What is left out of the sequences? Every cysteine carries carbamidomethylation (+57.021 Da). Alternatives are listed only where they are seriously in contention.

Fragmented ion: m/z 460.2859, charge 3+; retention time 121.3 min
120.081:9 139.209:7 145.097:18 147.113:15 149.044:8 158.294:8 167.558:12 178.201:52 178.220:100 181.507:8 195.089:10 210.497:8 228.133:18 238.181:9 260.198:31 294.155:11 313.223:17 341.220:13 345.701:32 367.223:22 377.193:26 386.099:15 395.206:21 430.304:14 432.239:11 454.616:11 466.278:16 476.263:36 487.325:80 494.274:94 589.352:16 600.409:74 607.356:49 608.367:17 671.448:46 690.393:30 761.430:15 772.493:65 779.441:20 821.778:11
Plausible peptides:
* HGVTVLTALGGILK, 99%
Error: +1.1 ppm | Matched intensity: 69% | Bonds covered: 11 of 13 | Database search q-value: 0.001 | Measured neutral mass: 1377.836 Da | Order not shown by the fragments: H1-G2, G11-I12
Ion assignments:
147.11,y1+
195.09,b2+
228.13,internal LGG
260.20,y2+
294.16,b3+
341.22,internal LGGI
345.70,b7-H2O++
377.19,b4-H2O+
395.21,b4+
430.30,y4+
454.62,parent-NH3+++
466.28,b10-H2O++
476.26,b5-H2O+
487.33,y5+
494.27,b5+
589.35,b6-H2O+
600.41,y6+
607.36,b6+
671.45,y7+
690.39,b7-H2O+
761.43,b8-H2O+
772.49,y8+
779.44,b8+

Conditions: Organism(s): Macaca mulatta. Peptides were generated by digestion with trypsin. Acquisition details: instrument Orbitrap Fusion Lumos, fragmentation HCD.